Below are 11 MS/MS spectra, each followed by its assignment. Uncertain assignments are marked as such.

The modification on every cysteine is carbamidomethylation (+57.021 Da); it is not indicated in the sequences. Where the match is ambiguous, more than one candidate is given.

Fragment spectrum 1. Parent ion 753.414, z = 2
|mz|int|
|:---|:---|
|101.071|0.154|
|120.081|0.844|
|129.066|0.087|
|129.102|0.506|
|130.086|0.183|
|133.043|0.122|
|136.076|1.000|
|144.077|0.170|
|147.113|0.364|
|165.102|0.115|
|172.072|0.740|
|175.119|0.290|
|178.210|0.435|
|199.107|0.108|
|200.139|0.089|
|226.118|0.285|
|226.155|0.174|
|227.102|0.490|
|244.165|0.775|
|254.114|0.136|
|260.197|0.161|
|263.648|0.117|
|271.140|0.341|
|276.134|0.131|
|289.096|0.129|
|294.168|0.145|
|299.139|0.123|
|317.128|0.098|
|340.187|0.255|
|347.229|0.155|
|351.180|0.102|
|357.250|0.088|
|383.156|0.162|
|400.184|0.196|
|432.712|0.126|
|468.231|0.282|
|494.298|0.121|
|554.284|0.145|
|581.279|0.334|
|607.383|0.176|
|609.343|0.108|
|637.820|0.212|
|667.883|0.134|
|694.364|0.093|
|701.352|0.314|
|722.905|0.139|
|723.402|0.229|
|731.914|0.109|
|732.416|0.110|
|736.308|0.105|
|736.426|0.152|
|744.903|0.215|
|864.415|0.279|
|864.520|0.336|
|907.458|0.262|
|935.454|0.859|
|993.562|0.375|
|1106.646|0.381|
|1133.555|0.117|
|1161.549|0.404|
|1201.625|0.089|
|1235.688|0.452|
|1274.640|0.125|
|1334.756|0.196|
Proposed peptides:
1. [+42.0106]-Q[+0.9840]VELEKELFSLK (65%)
2. [+42.0106]-QVELEKELFSLK at M+1 (25%)
The extra dalton could be deamidation or an isotope peak.
Observed mass: 1504.813 Da
Identified fragments (first sequence): 120.081 = immonium F, 129.102 = y1-H2O, 130.086 = y1-NH3, 147.113 = y1, 260.197 = y2, 347.229 = y3, 494.298 = y4, 607.383 = y5, 609.343 = y10-H2O(2+), 667.883 = y11(2+), 736.426 = y6, 744.903 = prec-NH3(2+), 864.520 = y7, 993.562 = y8, 1106.646 = y9, 1235.688 = y10, 1334.756 = y11

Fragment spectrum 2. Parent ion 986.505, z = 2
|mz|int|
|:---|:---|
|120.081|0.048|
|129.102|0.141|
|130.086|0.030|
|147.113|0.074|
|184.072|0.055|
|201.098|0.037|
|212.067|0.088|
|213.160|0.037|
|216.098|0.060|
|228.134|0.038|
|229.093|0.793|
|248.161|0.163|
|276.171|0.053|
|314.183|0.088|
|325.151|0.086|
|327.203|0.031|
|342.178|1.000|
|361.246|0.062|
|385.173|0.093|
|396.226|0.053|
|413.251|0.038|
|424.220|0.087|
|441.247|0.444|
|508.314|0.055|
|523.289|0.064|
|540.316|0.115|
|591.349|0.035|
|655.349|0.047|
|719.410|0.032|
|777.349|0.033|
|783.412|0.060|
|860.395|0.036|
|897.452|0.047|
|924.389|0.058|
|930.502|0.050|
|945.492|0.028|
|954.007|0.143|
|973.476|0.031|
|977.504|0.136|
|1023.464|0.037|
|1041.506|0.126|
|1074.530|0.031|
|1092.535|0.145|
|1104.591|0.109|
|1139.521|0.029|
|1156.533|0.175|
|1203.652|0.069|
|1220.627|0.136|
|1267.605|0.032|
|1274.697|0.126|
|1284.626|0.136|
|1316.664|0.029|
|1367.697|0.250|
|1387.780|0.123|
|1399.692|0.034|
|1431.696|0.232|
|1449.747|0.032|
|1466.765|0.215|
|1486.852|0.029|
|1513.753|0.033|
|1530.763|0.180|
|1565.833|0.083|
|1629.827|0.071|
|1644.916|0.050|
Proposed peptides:
1. NNLVVFKDGSNGAM[+15.9949]FLTK at M+1 (99%)
Share of listed intensity explained: 84%
Bond coverage: 14 of 17
Observed mass: 1970.995 Da (M+1 peak)
Identified fragments: 120.081 = immonium F, 129.102 = y1-H2O, 130.086 = y1-NH3, 147.113 = y1, 201.098 = a2, 212.067 = b2-NH3, 213.160 = internal LV, 228.134 = internal NL, 229.093 = b2, 248.161 = y2, 276.171 = internal FK, 314.183 = a3, 325.151 = b3-NH3, 327.203 = internal NLV, 342.178 = b3, 361.246 = y3, 413.251 = a4, 424.220 = b4-NH3, 441.247 = b4, 508.314 = y4, 523.289 = b5-NH3, 540.316 = b5, 591.349 = y5-CH4SO, 655.349 = y5, 719.410 = y7-CH4SO, 783.412 = y7, 897.452 = y8, 930.502 = b8, 954.007 = prec-CH4SO(2+), 977.504 = y10-CH4SO, 1041.506 = y10, 1092.535 = y11-CH4SO, 1156.533 = y11, 1220.627 = y12-CH4SO, 1267.605 = y12-NH3, 1284.626 = y12, 1316.664 = b13, 1367.697 = y13-CH4SO, 1399.692 = b14-CH4SO, 1431.696 = y13, 1466.765 = y14-CH4SO, 1530.763 = y14, 1565.833 = y15-CH4SO, 1629.827 = y15

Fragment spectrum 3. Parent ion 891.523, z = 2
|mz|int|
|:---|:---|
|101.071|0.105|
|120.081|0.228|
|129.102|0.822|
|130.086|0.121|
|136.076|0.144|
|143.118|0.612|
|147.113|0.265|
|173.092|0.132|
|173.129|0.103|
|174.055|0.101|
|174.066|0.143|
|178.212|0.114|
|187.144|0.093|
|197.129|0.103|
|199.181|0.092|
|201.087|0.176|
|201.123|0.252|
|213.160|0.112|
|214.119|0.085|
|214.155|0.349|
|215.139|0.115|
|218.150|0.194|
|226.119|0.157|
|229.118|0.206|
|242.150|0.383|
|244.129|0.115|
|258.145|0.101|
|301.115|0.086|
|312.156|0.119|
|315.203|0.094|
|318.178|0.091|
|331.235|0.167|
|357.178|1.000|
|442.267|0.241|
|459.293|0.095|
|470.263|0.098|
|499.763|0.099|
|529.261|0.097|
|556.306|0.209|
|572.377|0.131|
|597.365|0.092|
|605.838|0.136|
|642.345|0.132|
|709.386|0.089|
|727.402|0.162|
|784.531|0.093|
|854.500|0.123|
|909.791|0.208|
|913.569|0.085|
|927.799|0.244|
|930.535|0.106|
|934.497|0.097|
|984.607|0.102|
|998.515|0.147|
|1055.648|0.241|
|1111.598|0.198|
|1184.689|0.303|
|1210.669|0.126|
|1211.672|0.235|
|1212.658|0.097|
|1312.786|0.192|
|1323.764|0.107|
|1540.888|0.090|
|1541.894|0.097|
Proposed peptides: unassigned
Observed mass: 1781.031 Da

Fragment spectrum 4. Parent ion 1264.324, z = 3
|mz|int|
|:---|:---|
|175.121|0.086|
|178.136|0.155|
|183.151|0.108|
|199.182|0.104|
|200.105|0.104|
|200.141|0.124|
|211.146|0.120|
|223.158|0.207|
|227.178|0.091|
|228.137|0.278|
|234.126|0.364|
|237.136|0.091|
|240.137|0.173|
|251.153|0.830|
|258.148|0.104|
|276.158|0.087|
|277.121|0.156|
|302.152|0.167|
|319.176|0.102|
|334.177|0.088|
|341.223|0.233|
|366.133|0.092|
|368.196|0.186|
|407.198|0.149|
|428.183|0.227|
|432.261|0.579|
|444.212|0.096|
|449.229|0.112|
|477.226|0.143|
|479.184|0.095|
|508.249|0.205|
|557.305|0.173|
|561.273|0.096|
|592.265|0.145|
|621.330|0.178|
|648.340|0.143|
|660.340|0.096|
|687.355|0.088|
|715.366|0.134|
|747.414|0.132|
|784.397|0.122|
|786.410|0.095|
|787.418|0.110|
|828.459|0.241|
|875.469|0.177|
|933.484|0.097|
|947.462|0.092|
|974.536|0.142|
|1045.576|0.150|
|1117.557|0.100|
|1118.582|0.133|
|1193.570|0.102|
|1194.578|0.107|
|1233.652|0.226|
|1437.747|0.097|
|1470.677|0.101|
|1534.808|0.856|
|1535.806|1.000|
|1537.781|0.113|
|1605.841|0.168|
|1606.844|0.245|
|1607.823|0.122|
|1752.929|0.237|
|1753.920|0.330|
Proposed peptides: no peptide assigned
Observed mass: 3789.950 Da

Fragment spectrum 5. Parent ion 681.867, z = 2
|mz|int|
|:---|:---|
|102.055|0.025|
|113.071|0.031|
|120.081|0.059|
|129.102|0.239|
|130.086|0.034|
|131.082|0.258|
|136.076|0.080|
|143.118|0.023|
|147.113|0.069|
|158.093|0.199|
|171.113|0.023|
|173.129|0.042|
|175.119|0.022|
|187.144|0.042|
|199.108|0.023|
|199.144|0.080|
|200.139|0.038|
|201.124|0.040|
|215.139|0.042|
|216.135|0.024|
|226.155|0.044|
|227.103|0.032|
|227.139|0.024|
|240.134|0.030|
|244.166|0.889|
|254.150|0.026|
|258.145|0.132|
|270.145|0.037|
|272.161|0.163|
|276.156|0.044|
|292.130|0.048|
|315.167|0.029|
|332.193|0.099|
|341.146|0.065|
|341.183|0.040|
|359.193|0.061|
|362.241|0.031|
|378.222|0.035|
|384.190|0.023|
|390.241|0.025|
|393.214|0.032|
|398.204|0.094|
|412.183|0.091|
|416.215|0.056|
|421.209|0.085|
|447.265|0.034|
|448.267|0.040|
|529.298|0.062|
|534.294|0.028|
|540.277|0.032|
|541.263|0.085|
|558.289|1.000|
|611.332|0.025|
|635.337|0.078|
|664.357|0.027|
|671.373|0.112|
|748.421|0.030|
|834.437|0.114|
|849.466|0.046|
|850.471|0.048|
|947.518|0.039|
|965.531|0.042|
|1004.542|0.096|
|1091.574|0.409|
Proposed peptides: no confident match
Observed mass: 1361.719 Da

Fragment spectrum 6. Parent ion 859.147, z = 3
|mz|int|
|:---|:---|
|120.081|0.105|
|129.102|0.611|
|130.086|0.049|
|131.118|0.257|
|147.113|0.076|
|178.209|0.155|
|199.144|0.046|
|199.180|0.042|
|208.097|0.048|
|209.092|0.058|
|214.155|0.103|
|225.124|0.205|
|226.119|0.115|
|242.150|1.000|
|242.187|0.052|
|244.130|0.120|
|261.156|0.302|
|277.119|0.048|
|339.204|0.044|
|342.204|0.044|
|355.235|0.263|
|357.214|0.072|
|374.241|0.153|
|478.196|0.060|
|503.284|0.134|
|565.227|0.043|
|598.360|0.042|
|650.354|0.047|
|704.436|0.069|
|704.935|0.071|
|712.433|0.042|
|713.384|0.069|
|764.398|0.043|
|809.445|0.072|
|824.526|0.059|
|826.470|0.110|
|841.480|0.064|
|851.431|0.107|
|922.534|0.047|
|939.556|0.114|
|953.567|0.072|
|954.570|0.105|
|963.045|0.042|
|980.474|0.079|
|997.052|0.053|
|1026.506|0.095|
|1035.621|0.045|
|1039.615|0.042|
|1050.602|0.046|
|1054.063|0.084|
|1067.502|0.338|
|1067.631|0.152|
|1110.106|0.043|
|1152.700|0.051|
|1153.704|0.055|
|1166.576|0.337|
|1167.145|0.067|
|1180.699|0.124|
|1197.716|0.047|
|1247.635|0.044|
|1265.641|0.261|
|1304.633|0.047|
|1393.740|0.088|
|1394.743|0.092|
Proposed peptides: not identified
Observed mass: 2574.419 Da

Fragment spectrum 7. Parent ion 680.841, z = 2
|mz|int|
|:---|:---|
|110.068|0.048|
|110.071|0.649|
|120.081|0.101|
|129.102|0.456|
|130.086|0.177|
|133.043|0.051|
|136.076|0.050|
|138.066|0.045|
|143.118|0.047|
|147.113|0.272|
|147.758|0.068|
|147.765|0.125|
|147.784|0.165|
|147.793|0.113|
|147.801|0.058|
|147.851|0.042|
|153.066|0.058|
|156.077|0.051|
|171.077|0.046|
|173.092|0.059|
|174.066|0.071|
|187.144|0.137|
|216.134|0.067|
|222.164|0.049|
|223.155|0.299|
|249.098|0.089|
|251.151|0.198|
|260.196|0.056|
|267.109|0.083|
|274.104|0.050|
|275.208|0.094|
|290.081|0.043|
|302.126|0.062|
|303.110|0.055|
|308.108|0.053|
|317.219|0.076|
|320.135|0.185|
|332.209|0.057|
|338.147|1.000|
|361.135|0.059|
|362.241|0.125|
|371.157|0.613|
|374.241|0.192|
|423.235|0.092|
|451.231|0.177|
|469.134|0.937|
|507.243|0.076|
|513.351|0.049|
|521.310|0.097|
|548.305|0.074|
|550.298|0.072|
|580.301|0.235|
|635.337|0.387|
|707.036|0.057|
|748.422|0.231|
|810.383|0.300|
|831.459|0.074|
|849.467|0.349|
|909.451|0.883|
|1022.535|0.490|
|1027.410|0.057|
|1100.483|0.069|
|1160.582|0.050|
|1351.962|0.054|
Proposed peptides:
1. AEHIVECFGGIK at M+1 (99%)
Share of listed intensity explained: 58%
Bond coverage: 9 of 11
Observed mass: 1359.667 Da (M+1 peak)
Identified fragments: 110.071 = immonium H, 120.081 = immonium F, 129.102 = y1-H2O, 130.086 = y1-NH3, 133.043 = immonium C(cam), 147.113 = y1, 173.092 = a2, 223.155 = internal HI-CO, 249.098 = internal EH-H2O, 251.151 = internal HI, 260.196 = y2, 267.109 = internal EH, 290.081 = internal EC, 308.108 = internal CF, 317.219 = y3, 320.135 = b3-H2O, 338.147 = b3, 374.241 = y4, 423.235 = a4, 451.231 = b4, 521.310 = y5, 550.298 = b5, 580.301 = y10(2+), 810.383 = y7, 909.451 = y8, 1022.535 = y9, 1100.483 = b10

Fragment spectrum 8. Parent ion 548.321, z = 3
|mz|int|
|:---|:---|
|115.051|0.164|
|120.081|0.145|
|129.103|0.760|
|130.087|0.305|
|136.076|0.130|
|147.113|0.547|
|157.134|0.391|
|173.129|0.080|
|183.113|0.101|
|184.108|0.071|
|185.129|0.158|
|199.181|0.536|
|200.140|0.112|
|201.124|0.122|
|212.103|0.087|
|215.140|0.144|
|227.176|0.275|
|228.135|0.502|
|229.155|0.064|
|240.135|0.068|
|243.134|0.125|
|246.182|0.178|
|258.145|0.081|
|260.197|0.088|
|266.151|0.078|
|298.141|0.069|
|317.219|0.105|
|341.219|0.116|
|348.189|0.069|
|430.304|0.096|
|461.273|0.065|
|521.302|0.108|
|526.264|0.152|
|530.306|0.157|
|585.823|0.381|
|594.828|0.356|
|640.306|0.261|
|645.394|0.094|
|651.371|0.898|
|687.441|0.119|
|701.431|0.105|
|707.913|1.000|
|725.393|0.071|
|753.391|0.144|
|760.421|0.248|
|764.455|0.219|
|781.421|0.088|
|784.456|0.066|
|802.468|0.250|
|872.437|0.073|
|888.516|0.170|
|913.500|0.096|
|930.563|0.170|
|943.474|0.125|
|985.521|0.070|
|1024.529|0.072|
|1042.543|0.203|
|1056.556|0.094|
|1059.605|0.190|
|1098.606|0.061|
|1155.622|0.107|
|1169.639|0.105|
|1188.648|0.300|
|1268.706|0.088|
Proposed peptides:
1. [+42.0106]-AILIEEKDKELAVK at M+2 (99%)
Share of listed intensity explained: 65%
Bond coverage: 12 of 13
Observed mass: 1641.941 Da (M+2 peak)
Identified fragments: 129.103 = y1-H2O, 130.087 = y1-NH3, 147.113 = y1, 157.134 = internal LA-CO, 185.129 = internal LA, 199.181 = internal IL-CO, 215.140 = internal IE-CO, 227.176 = internal IL, 229.155 = y2-NH3, 240.135 = internal EK-H2O, 243.134 = internal IE, 246.182 = y2, 258.145 = internal EK, 317.219 = y3, 430.304 = y4, 521.302 = y9-H2O(2+), 530.306 = y9(2+), 585.823 = y10-H2O(2+), 594.828 = y10(2+), 651.371 = y11(2+), 687.441 = y6, 707.913 = y12(2+), 764.455 = y13(2+), 784.456 = y7-H2O, 802.468 = y7, 930.563 = y8, 1059.605 = y9, 1188.648 = y10

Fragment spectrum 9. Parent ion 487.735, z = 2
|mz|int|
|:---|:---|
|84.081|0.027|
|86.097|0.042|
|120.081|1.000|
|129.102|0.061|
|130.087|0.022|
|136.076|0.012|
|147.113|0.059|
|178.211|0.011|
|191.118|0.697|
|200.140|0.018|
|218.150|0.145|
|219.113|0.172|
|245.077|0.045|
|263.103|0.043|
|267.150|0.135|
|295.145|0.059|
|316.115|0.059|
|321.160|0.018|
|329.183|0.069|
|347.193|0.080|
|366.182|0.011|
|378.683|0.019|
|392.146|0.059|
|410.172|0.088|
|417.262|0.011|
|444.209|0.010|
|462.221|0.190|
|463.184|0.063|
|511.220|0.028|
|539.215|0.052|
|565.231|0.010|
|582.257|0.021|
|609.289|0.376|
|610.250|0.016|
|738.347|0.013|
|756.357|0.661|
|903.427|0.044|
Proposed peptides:
1. AFFFN[+0.9840]EAK (99%)
Share of listed intensity explained: 96%
Bond coverage: 7 of 7
Observed mass: 973.455 Da
Identified fragments: 84.081 = immonium K-NH3, 120.081 = immonium F, 129.102 = y1-H2O, 130.087 = y1-NH3, 147.113 = y1, 191.118 = a2, 200.140 = y2-H2O, 218.150 = y2, 219.113 = b2, 245.077 = internal N[+0.9840]E, 263.103 = internal FN[+0.9840], 267.150 = internal FF-CO, 295.145 = internal FF, 316.115 = internal N[+0.9840]EA, 329.183 = y3-H2O, 347.193 = y3, 366.182 = b3, 378.683 = y6(2+), 392.146 = internal FN[+0.9840]E, 410.172 = internal FFN[+0.9840], 444.209 = y4-H2O, 462.221 = y4, 463.184 = internal FN[+0.9840]EA, 539.215 = internal FFN[+0.9840]E, 609.289 = y5, 738.347 = y6-H2O, 756.357 = y6, 903.427 = y7

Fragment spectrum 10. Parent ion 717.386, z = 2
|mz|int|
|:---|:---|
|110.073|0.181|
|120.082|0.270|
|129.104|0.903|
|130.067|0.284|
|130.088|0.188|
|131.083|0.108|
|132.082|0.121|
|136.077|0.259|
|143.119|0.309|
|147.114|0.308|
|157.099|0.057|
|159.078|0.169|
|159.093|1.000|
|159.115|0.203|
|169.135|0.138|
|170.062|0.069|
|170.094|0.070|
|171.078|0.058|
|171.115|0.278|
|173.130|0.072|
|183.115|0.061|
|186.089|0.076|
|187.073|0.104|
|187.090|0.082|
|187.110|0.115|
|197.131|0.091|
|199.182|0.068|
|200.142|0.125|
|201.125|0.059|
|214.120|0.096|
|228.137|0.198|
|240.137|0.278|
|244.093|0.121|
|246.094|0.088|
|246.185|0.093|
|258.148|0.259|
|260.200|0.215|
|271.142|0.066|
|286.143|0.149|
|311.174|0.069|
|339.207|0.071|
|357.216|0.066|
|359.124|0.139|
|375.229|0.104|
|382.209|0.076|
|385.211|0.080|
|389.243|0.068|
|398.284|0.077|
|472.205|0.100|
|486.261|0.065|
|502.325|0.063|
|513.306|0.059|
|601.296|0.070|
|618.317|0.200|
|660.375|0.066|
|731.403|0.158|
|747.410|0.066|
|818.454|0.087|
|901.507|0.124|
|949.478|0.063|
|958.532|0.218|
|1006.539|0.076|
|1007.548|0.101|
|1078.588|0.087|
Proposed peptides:
1. KEFANIIQDIN[+0.9840]K (98%)
Share of listed intensity explained: 32%
Bond coverage: 6 of 11
Observed mass: 1432.757 Da
Identified fragments: 120.082 = immonium F, 129.104 = y1-H2O, 130.088 = y1-NH3, 147.114 = y1, 240.137 = b2-H2O, 258.148 = b2, 357.216 = y3-H2O, 375.229 = y3, 472.205 = internal QDIN[+0.9840], 601.296 = y5-NH3, 618.317 = y5, 731.403 = y6, 958.532 = y8

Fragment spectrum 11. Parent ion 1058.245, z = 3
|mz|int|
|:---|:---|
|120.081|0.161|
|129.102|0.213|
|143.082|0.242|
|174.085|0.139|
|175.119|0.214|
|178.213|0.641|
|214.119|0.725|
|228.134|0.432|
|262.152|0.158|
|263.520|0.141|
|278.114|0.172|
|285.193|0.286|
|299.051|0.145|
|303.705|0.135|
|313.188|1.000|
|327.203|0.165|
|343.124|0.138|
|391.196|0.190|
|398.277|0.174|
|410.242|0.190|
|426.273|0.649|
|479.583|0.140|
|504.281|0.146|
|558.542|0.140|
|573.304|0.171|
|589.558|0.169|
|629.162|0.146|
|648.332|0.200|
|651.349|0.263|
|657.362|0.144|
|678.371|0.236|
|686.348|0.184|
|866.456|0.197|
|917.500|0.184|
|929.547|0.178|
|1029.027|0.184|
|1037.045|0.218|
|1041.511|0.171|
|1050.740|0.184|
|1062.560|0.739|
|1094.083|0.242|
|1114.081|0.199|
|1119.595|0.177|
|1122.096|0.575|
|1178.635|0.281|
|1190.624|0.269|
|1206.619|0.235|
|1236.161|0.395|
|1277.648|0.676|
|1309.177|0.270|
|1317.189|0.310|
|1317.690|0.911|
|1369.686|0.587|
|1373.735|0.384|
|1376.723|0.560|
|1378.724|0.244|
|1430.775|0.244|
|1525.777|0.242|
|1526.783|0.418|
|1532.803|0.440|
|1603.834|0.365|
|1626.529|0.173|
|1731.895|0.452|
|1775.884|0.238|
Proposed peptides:
1. AAAVIIYNIGLQNVQAGVVSQPAKDFLESR at M+1 (90%)
Share of listed intensity explained: 60%
Bond coverage: 20 of 29
Observed mass: 3171.713 Da (M+1 peak)
Identified fragments: 120.081 = immonium F, 143.082 = b2, 175.119 = y1, 214.119 = b3, 228.134 = internal NI, 262.152 = y2, 278.114 = internal YN, 285.193 = a4, 313.188 = b4, 327.203 = internal AGVV, 391.196 = y3, 398.277 = a5, 426.273 = b5, 504.281 = y4, 651.349 = y5, 866.456 = y16(2+), 929.547 = b9, 1037.045 = y19(2+), 1062.560 = y9, 1122.096 = y21(2+), 1178.635 = y22(2+), 1190.624 = y10, 1277.648 = y11, 1317.189 = y24(2+), 1317.690 = y24(2+) 13C, 1373.735 = y25(2+), 1376.723 = y12, 1532.803 = y14, 1603.834 = y15, 1731.895 = y16

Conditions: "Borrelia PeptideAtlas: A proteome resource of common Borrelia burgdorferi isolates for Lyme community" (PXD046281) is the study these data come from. Sampled organism(s): Borreliella burgdorferi.